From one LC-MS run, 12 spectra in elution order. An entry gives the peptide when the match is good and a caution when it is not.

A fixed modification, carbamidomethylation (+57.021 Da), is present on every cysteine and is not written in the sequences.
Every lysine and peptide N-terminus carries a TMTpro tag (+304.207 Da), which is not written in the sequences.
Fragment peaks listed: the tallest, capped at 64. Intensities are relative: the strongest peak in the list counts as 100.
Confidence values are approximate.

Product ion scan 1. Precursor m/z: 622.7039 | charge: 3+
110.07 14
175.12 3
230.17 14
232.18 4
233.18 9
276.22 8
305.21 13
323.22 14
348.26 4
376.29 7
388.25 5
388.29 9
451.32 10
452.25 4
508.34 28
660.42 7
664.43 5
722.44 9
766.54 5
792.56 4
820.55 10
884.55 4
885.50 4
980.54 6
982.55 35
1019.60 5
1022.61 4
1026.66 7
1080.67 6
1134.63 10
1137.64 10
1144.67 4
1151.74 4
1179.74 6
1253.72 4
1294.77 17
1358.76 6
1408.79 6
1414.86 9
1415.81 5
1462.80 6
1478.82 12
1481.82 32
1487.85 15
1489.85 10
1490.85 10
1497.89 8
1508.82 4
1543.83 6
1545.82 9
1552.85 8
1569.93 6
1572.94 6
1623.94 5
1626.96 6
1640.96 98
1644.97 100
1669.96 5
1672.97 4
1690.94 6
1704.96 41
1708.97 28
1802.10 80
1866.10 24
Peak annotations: intact tag 305.21 | y1 451.32 | b1 452.25 | y2 508.34 | y4 722.44 | b2-CH4SO 820.55 | b2 884.55 | y5 885.50 | y6 982.55 | b4-CH4SO 1080.67 | b4 1144.67 | b5-CH4SO 1179.74 | b6-CH4SO 1294.77 | b6 1358.76 | y7 1414.86 | p 1866.10
First choice: M[Oxidation]KPYVDGK, 0.90
Modifications: oxidation on M1; Formula: C66[13C]21H143N13[15N]6O22S; Monoisotopic mass: 1865.0902 Da; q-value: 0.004; Order not fixed by the main ion series: V5-D6

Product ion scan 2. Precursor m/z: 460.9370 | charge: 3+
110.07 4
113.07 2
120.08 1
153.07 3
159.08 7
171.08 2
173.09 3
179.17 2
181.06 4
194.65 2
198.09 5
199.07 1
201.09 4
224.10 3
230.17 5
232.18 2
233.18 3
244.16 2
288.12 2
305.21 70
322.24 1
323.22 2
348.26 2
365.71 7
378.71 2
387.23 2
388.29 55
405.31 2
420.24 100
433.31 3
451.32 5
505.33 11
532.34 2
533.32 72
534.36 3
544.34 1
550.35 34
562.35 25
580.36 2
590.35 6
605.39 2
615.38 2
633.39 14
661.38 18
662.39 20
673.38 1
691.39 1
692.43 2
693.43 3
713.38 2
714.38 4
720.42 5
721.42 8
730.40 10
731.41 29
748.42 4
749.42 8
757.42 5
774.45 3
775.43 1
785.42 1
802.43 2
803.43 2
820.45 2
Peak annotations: internal SA 159.08 | intact tag 305.21 | b1 420.24 | y1-H2O 433.31 | y1 451.32 | a2 505.33 | b2 533.32 | y2-H2O 544.34 | y2 562.35 | y3-H2O 615.38 | y3 633.39 | b3 661.38 | y4 720.42 | b4-H2O 730.40 | b4 748.42 | b5-NH3 802.43
First choice: DLQSAE[Dehydrated]K, 0.90
Modifications: dehydration on E6; Formula: C48[13C]14H103N11[15N]4O19; Monoisotopic mass: 1379.7906 Da; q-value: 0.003; Species: Rattus norvegicus; Order not fixed by the main ion series: none

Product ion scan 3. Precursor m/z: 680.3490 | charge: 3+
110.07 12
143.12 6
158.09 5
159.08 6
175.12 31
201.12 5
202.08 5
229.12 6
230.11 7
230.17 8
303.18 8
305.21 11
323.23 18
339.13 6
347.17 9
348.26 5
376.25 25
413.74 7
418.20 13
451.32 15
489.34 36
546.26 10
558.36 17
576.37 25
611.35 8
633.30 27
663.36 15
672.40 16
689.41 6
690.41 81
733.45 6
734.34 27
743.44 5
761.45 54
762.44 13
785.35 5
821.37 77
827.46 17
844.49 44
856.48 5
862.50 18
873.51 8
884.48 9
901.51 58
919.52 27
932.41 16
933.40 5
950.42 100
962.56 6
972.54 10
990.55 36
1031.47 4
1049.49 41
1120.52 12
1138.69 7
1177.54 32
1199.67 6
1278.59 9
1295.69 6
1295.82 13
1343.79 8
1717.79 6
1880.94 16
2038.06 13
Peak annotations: y1-NH3 158.09 | internal TG 159.08 | y1 175.12 | internal LS 201.12 | internal SN 202.08 | internal VE 229.12 | internal ATG 230.11 | intact tag 305.21 | y3 347.17 | a1 348.26 | b1 376.25 | y4 418.20 | b2 489.34 | y5 546.26 | b3-H2O 558.36 | b3 576.37 | y6 633.30 | b4-H2O 672.40 | b4 690.41 | a5 733.45 | y7 734.34 | b5-H2O 743.44 | b5 761.45 | y8 821.37 | b6-H2O 844.49 | b6 862.50 | b7-H2O 901.51 | b7 919.52 | y9-H2O 932.41 | y9-NH3 933.40 | y9 950.42 | a8 962.56 | b8-H2O 972.54 | b8 990.55 | y10-H2O 1031.47 | y10 1049.49 | y11 1120.52 | y12 1177.54 | y13 1278.59
First choice: ALSNATGAVESTSQAGDR, 0.99
Modifications: only the fixed ones; Formula: C76[13C]7H140N24[15N]2O33; Monoisotopic mass: 2038.0252 Da; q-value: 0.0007; Species: Rattus norvegicus; Order not fixed by the main ion series: G16-D17

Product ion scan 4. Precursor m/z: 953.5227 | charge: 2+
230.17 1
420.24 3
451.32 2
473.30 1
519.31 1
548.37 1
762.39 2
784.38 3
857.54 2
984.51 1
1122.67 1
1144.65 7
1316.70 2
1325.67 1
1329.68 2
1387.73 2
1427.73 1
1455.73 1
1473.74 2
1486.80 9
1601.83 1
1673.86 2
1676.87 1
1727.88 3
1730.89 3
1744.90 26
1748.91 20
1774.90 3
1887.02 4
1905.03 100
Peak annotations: b1 420.24 | y1 451.32 | b2 519.31 | b5 762.39 | y8 1144.65 | y10 1316.70 | y11 1387.73 | a12 1427.73 | b12 1455.73 | y12 1486.80
First choice: DVAGDASESALLK with a sodium ion in place of a proton (+21.982 Da) (unlocalised), 0.40

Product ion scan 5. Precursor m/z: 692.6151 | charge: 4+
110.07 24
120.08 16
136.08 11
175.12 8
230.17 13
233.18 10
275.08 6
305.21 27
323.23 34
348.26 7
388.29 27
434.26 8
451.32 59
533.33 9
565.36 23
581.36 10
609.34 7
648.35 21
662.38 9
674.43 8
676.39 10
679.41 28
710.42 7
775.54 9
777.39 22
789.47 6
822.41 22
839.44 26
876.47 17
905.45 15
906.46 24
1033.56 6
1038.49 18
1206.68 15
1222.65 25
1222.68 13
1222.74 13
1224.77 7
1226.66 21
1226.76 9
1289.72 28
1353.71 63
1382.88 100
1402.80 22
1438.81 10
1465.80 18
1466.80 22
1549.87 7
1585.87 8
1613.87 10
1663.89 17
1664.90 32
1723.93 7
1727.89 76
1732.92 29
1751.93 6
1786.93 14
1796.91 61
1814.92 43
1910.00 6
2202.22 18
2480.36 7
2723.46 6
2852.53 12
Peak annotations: immonium H 110.07 | immonium F 120.08 | intact tag 305.21 | y1 451.32 | y2 565.36 | y3-NH3 662.38 | y3 679.41 | y4-NH3 822.41 | y4 839.44 | b11-H2O 1910.00
First choice: MHESMKLFDSICNNK via the M+1 peak, 0.90
Modifications: only the fixed ones; Formula: C101[13C]21H199N25[15N]6O34S3; Monoisotopic mass: 2765.4484 Da; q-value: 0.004; Order not fixed by the main ion series: M1-I11

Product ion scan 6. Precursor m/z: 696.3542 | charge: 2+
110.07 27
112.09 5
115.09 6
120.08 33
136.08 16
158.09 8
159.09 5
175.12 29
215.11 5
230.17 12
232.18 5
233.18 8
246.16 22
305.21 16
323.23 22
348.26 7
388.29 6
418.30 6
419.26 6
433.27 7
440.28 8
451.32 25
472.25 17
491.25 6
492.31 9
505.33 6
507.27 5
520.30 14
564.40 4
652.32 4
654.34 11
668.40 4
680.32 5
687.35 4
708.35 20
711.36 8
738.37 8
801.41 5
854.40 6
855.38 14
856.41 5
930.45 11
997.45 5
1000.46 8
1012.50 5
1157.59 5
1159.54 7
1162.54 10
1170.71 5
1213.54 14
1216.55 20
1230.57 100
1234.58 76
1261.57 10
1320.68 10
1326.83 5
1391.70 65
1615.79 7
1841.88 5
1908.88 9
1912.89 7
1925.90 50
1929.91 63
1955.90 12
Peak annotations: immonium R-NH3 112.09 | immonium F 120.08 | y1-NH3 158.09 | immonium W 159.09 | y1 175.12 | y2-NH3 215.11 | intact tag 305.21 | b2 419.26 | a3 492.31 | y5 507.27 | b3 520.30 | y6 654.34 | p-H2O++ 687.35 | b4 738.37 | y7-NH3 855.38 | p 1391.70
First choice: GGTW[Dioxidation]FAGFGR, 0.75

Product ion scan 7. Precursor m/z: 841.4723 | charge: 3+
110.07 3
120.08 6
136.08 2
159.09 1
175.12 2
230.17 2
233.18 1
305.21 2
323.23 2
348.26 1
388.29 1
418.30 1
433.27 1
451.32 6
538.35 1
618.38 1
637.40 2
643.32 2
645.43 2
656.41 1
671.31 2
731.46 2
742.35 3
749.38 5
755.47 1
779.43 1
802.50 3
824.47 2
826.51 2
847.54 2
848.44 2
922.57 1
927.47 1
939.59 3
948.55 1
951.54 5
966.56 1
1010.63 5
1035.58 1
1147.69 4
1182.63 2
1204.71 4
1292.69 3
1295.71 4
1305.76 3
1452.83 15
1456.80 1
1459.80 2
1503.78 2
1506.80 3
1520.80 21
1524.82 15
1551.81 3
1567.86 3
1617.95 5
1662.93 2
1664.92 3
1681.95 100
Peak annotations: immonium F 120.08 | immonium Y 136.08 | intact tag 305.21 | y1 451.32 | y2 538.35 | b3 645.43 | b6-H2O 948.55 | y6 951.54 | b6 966.56 | b7-H2O 1035.58 | b8 1182.63 | b9 1295.71
First choice: NLISSFSELYLPSTQSK, 0.90
Modifications: only the fixed ones; Formula: C102[13C]14H186N22[15N]4O35; Monoisotopic mass: 2521.3925 Da; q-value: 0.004; Species: Rattus norvegicus; Order not fixed by the main ion series: N1-I3, S4-F6, S7-E8, Y10-L11, P12-Q15

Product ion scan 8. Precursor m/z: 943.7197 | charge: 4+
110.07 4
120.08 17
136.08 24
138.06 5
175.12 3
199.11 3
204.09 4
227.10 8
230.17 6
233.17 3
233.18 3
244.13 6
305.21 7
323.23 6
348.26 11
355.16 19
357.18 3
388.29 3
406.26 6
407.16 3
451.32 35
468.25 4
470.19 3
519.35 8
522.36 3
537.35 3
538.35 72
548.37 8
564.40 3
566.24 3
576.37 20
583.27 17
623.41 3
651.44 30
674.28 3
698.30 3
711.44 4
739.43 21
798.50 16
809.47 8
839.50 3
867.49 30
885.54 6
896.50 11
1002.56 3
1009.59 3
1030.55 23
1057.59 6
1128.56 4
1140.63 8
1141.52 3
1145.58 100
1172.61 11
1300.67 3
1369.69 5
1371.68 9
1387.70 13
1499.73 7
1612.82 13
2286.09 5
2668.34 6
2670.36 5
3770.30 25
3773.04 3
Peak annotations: immonium F 120.08 | immonium Y 136.08 | internal PE-CO 199.11 | internal PE 227.10 | intact tag 305.21 | internal PEQ 355.16 | internal QLD 357.18 | b1 406.26 | internal QYD 407.16 | y1 451.32 | internal PEQL 468.25 | internal DPEQ 470.19 | b2 519.35 | y2 538.35 | a3 548.37 | b3 576.37 | internal PEQLD 583.27 | y3 651.44 | a4 711.44 | b4 739.43 | y4 798.50 | a5 839.50 | b5 867.49 | y5 885.54 | a6 1002.56 | b6 1030.55 | y7 1057.59 | b7-NH3 1128.56 | b7 1145.58 | y8 1172.61 | y9 1300.67 | y10-H2O 1369.69 | b9 1371.68 | y10 1387.70 | b10 1499.73 | b11 1612.82 | b17 2286.09
First choice: TLGYQYDPEQLDLAENMVSQN[Deamidated]DGSFISK, 0.98
Modifications: deamidation on N21; Formula: C153[13C]14H257N35[15N]4O57S; Monoisotopic mass: 3770.8482 Da; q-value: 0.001; Order not fixed by the main ion series: P8-E9, D12-M17, D22-G23

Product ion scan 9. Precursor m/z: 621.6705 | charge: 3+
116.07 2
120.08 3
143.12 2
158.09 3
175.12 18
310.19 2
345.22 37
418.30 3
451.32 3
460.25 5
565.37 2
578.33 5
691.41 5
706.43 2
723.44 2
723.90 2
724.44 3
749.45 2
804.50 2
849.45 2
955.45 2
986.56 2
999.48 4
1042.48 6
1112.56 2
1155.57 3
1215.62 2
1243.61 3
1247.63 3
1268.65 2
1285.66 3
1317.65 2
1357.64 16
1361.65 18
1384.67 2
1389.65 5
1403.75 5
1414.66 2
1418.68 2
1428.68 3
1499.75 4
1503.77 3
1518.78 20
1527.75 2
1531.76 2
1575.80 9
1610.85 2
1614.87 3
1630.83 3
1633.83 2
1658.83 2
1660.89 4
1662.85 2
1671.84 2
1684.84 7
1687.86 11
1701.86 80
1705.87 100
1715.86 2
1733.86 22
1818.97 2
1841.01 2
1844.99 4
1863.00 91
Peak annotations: immonium F 120.08 | y1-NH3 158.09 | y1 175.12 | y3 345.22 | b1 418.30 | y4 460.25 | b2 578.33 | b3 691.41 | b4 804.50 | y8-NH3 955.45 | y9-NH3 1042.48 | y10-NH3 1155.57 | y11-NH3 1268.65 | b9 1403.75 | y12-NH3 1428.68 | b10 1518.78 | b11 1575.80 | p 1863.00
First choice: LCLISTFLEDGIR with a sodium ion in place of a proton (+21.982 Da) (unlocalised), 0.90
Species: Rattus norvegicus

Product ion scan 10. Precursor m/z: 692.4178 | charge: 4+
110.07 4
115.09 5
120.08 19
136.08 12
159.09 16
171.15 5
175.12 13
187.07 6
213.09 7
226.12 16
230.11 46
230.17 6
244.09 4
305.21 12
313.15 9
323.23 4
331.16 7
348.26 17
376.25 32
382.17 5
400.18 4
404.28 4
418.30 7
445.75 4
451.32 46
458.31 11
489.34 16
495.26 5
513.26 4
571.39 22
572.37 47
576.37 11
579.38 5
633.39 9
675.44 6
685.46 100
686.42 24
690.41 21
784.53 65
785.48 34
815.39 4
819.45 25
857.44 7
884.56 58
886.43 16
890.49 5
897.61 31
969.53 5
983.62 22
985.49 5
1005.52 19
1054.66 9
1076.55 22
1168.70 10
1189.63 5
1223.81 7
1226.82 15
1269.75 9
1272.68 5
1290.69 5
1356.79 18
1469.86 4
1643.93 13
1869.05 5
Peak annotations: y1 175.12 | internal PQ 226.12 | intact tag 305.21 | internal PQS 313.15 | a1 348.26 | b1 376.25 | internal PQSS 400.18 | y4 458.31 | internal PQSSL 513.26 | y5 571.39 | b3 572.37 | b4 685.46 | y6 686.42 | b5 784.53 | y7 785.48 | y8 884.56 | b6 897.61 | y9 983.62 | y10 1054.66 | y11 1168.70 | y12 1269.75 | y13 1356.79 | y14 1469.86 | y16 1643.93 | y18 1869.05
First choice: APVIVIPQSSLSTNAVVVDLGLIR via the M+1 peak, 0.99
Modifications: only the fixed ones; Formula: C119[13C]7H218N30[15N]2O36; Monoisotopic mass: 2764.6387 Da; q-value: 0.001; Species: Rattus norvegicus; Order not fixed by the main ion series: P2-V3, P7-Q8, G21-I23

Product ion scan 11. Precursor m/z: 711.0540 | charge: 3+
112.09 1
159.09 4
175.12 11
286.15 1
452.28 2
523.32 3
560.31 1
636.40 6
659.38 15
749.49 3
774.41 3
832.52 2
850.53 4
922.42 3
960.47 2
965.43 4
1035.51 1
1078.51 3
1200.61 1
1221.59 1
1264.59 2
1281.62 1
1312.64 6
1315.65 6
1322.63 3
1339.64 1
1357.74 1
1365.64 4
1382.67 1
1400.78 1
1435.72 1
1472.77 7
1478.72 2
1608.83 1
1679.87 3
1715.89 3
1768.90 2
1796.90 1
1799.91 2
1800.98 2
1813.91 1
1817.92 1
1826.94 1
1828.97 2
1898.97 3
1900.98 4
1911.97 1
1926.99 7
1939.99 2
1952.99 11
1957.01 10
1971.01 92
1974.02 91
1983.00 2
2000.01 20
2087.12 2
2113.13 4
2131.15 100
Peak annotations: immonium R-NH3 112.09 | immonium W 159.09 | y1 175.12 | y2-NH3 286.15 | b1 452.28 | b2 523.32 | y5 560.31 | b3 636.40 | y6 659.38 | b4 749.49 | y7 774.41 | b5-H2O 832.52 | b5 850.53 | y9-NH3 965.43 | y10-NH3 1078.51 | y11-NH3 1264.59 | y11 1281.62 | b9 1357.74 | y12-NH3 1365.64 | y12 1382.67 | b10 1472.77 | y13-NH3 1478.72 | y14 1608.83 | y15 1679.87 | b13 1715.89 | a14 1800.98 | b14 1828.97 | b15-NH3 1939.99 | p 2131.15
First choice: FALITWIGEDVSGLQR with a sodium ion in place of a proton (+21.982 Da); the site is not settled, 0.90
Species: Rattus norvegicus

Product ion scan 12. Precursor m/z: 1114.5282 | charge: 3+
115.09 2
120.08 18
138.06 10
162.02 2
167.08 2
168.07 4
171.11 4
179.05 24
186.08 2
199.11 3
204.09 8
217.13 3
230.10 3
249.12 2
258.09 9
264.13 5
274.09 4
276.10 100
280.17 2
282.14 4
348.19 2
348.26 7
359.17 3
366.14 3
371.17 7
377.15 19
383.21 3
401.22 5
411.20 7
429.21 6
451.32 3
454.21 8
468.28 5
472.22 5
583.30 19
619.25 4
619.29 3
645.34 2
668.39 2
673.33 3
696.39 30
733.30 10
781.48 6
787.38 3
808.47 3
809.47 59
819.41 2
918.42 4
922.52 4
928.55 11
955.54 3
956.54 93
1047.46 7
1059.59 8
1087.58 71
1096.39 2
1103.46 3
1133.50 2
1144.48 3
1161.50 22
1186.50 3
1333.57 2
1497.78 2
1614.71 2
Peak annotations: immonium F 120.08 | internal TP-CO 171.11 | y1 179.05 | internal TP 199.11 | internal TF 249.12 | y2-H2O 258.09 | internal PPS-H2O 264.13 | y2 276.10 | internal PPS 282.14 | internal TFV 348.19 | internal PFGG 359.17 | internal PCL 371.17 | y3 377.15 | internal PPSF 429.21 | b1 468.28 | internal PCLT 472.22 | b2 583.30 | internal PFGGME 619.25 | internal PCLTF 619.29 | a3 668.39 | internal PPSFPF 673.33 | b3 696.39 | a4 781.48 | b4 809.47 | y7-H2O 819.41 | a5 928.55 | b5 956.54 | a6 1059.59 | b6 1087.58 | b10-H2O 1497.78
First choice: YDLLFMPPSFPFGGMENPCLTFVTPC, 0.90
Modifications: only the fixed ones; Formula: C149[13C]7H226N30[15N]2O41S4; Monoisotopic mass: 3340.5642 Da; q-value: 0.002; Species: Rattus norvegicus; Order not fixed by the main ion series: P7-V23

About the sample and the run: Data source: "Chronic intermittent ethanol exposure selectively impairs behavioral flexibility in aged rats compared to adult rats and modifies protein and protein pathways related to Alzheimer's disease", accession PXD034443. In terms of species, the sample is from Rattus norvegicus. Proteins were digested with trypsin. Spectra from Q Exactive HF.